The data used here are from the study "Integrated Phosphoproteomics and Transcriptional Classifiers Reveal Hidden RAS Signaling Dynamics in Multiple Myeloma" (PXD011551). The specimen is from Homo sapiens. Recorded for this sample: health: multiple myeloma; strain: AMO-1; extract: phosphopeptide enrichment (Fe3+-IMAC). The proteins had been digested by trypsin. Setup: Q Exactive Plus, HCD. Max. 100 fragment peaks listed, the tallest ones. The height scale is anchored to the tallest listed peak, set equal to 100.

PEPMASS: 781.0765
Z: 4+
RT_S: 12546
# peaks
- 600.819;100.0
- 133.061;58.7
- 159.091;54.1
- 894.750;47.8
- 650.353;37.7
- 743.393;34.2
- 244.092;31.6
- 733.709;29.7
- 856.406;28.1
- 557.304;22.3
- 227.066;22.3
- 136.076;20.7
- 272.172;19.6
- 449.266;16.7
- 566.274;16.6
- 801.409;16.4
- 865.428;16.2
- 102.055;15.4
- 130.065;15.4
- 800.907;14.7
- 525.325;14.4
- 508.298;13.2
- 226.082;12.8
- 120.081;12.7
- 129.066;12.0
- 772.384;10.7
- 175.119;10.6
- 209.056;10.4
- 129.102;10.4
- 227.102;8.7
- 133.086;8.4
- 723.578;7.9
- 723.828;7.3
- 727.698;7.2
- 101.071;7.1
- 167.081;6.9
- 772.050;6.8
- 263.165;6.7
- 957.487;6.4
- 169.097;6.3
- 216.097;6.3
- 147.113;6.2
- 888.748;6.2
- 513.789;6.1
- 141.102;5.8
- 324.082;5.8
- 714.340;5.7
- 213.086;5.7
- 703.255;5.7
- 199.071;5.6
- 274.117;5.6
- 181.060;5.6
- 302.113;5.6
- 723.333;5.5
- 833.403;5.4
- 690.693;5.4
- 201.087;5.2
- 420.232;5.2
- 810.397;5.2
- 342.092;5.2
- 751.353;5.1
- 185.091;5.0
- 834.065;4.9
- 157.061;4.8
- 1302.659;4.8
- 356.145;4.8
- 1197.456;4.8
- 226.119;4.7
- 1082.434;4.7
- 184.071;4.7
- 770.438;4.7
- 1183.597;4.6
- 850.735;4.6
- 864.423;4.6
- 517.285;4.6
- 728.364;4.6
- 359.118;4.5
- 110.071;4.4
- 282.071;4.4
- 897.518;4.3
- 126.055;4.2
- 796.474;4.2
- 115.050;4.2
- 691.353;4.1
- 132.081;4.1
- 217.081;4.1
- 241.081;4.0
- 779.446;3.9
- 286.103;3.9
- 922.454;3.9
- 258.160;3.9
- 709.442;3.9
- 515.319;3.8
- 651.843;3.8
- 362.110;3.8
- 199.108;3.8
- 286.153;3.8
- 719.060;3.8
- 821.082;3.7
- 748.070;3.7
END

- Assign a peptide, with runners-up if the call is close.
    DQDS(+79.97)S(+79.97)DDERALEDWVSSETSALPRPR	99%

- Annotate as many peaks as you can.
  175.119 = y1; 272.172 = y2; 525.325 = y4; 263.165 = y4²⁺; 709.442 = y6; 796.474 = y7; 897.518 = y8; 449.266 = y8²⁺; 513.789 = y9²⁺; 557.304 = y10²⁺; 600.819 = y11²⁺; 650.353 = y12²⁺; 743.393 = y13²⁺; 800.907 = y14²⁺; 865.428 = y15²⁺; 957.487 = y17²⁺; 690.693 = y18³⁺; 733.709 = y19³⁺; 772.050 = y20³⁺; 810.397 = y21³⁺; 244.092 = b2; 359.118 = b3; 508.298 = y4-NH3; 779.446 = y7-NH3; 1183.597 = y11-NH3; 226.082 = b2-H2O; 227.066 = b2-NH3; 342.092 = b3-NH3; 216.097 = a2; 199.071 = int SE-H2O; 217.081 = int SE; 274.117 = int DW-CO; 286.153 = int ER; 302.113 = int DW; 101.071 = immonium Q; 102.055 = immonium E; 159.091 = immonium W; 772.384 = y20³⁺ 13C; 801.409 = y14²⁺ 13C

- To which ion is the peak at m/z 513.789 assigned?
  What appears at m/z 513.789 is y9²⁺, namely the last 9 residues (ETSALPRPR), charge 2+.

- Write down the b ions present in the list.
  b2 and b3.

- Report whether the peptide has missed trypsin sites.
  1 missed, following R9.

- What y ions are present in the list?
  y1, y2, y4, y6, y7, y8, y9, y10, y11, y12, y13, y14, y15, y17, y18, y19, y20 and y21.